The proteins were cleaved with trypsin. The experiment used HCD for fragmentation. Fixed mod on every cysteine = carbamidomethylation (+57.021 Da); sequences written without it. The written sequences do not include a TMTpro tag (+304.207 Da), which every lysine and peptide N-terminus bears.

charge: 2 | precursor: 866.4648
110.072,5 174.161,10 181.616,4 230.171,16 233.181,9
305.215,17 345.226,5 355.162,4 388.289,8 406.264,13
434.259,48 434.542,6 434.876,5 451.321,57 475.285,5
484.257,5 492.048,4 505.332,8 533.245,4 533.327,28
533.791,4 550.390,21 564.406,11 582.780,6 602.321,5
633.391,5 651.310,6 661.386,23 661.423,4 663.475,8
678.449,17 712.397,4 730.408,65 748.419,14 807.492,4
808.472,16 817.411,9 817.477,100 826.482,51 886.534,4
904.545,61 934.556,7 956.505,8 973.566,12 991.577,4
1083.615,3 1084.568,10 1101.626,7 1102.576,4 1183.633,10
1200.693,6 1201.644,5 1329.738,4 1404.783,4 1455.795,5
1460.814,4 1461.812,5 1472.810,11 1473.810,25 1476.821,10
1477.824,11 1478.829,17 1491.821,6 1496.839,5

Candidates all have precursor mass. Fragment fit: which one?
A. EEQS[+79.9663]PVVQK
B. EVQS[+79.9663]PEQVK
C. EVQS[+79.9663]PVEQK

EVQS[+79.9663]PEQVK, labeled B.

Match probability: 0.99
Assignments: [(305.215, "tag ion"), (355.162, "internal PEQ"), (406.264, "a1"), (434.259, "b1"), (451.321, "y1"), (505.332, "a2"), (533.327, "b2"), (550.390, "y2"), (633.391, "a3"), (661.386, "b3"), (661.423, "y3-NH3"), (678.449, "y3"), (730.408, "b4-H3PO4"), (807.492, "y4"), (817.477, "precursor-H3PO4++"), (886.534, "y5-H2O"), (904.545, "y5"), (956.505, "b6-H3PO4"), (973.566, "y6-H3PO4"), (1084.568, "b7-H3PO4"), (1101.626, "y7-H3PO4"), (1183.633, "b8-H3PO4"), (1200.693, "y8-H3PO4")]